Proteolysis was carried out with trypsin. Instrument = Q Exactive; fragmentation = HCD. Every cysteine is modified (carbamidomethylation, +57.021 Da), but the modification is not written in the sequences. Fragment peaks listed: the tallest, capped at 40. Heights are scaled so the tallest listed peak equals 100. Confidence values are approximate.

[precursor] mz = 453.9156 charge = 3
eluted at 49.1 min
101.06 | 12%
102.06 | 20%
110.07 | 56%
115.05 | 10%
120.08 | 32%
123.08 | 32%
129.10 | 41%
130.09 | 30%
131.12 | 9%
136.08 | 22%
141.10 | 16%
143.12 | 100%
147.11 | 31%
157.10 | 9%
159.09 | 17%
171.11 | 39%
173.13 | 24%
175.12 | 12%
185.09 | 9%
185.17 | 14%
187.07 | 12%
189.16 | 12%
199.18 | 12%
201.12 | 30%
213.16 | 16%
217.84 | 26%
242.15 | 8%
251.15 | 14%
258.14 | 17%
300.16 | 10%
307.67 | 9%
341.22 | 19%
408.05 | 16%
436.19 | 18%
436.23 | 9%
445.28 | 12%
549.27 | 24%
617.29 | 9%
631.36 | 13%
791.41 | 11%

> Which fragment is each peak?
147.11 (y1 +K), 436.19 (y3 +CE), 549.27 (y4 +L), 791.41 (y5 +K[+114.0429]), 171.11 (b2 +AV), 341.22 (b4 +LG), 129.10 (y1-H2O), 130.09 (y1-NH3), 258.14 (y2-H2O), 143.12 (a2), 300.16 (int LGE), 102.06 (immonium E)

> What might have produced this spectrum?
AVLGEVK[+114.0429]LCEK
P(correct): 0.99

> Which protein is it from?
Elongation factor 1-gamma (EEF1G, P26641), residues 202 to 212.

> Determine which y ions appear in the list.
y1, y3, y4 and y5.

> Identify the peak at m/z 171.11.
m/z 171.11 is labelled b2, which refers to the first 2 residues (AV), charge 1+.

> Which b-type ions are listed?
b2 and b4.